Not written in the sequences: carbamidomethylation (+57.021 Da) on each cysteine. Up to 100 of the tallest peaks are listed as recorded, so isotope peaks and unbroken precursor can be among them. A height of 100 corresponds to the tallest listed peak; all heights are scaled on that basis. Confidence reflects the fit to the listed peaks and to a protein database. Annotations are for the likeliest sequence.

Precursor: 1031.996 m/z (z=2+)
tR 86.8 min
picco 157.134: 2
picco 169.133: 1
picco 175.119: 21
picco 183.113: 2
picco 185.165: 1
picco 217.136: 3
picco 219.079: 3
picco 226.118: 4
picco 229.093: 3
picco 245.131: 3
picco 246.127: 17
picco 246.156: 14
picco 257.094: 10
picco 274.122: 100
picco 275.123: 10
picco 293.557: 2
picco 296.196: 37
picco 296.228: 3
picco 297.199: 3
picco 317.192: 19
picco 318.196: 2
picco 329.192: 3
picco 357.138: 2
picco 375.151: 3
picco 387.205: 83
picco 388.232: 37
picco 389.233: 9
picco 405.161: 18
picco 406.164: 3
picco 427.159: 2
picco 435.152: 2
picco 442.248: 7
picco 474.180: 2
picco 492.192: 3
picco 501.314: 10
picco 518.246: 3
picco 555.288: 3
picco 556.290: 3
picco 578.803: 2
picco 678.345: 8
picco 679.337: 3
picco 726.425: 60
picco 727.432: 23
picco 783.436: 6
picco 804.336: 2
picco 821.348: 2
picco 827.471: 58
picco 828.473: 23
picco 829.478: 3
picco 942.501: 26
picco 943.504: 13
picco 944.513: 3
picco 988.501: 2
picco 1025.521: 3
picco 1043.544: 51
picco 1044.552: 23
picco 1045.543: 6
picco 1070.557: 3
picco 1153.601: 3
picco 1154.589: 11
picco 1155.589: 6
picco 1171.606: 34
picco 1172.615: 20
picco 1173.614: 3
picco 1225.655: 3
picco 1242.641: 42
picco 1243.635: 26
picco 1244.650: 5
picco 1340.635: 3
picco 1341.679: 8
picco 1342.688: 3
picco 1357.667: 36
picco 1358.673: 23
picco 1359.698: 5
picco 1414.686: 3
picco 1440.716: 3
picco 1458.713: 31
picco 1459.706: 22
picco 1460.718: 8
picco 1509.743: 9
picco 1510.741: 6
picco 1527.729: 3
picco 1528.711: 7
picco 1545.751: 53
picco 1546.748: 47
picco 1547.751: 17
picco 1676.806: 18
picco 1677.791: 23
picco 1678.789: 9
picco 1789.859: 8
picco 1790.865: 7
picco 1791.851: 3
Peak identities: 175.12 [y(1)], 246.16 [y(2)], 317.19 [y(3)], 388.23 [y(4)], 501.31 [y(5)], 726.43 [y(7)], 827.47 [y(8)], 942.50 [y(9)], 1043.54 [y(10)], 1171.61 [y(11)], 1242.64 [y(12)], 1357.67 [y(13)], 679.34 [y(13)^2], 1458.71 [y(14)], 1545.75 [y(15)], 1789.86 [y(17)], 274.12 [b(2)], 387.21 [b(3)], 518.25 [b(4)], 821.35 [b(7)], 1153.60 [y(11)-H2O], 1340.64 [y(13)-NH3], 1440.72 [y(14)-H2O], 1527.73 [y(15)-H2O], 1528.71 [y(15)-NH3], 246.13 [a(2)], 217.14 [int LM-CO], 219.08 [int MS], 226.12 [int PQ], 245.13 [int LM], 375.15 [int STDA], 405.16 [int CLM], 435.15 [int MSTD], 492.19 [int CLMS], 275.12 [b(2)+i], 318.20 [y(3)+i], 389.23 [y(4)+i], 406.16 [int CLM+i], 727.43 [y(7)+i], 828.47 [y(8)+i], 829.48 [y(8)+2i], 943.50 [y(9)+i], 944.51 [y(9)+2i], 1044.55 [y(10)+i], 1172.62 [y(11)+i], 1173.61 [y(11)+2i], 1243.64 [y(12)+i], 1358.67 [y(13)+i], 1459.71 [y(14)+i], 1460.72 [y(14)+2i], 1546.75 [y(15)+i], 1547.75 [y(15)+2i], 1790.87 [y(17)+i]
Potential peptides:
* LCLMSTDAQTDTPQIAAAR (confidence 0.99)
Modifications: only the fixed ones
Calculated monoisotopic mass: 2061.9823 Da
Share of listed intensity explained: 82%
Bond coverage: 16 of 18
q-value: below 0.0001
Protein match: Hydrolase, alpha/beta fold family (SPO1289, Q5LTX1)
Location: 83-101
Precursor neutral mass: 2061.977 Da
Order not shown by the fragments: L1-C2, P13-Q14

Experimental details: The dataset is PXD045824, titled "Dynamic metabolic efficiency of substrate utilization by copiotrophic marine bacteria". Species listed for the study: Alteromonas macleodii and Ruegeria pomeroyi DSS-3. Recorded for this sample: strain: DSS-3; material: cells; medium: acetate. Digested with trypsin. Which instrument? Orbitrap Fusion.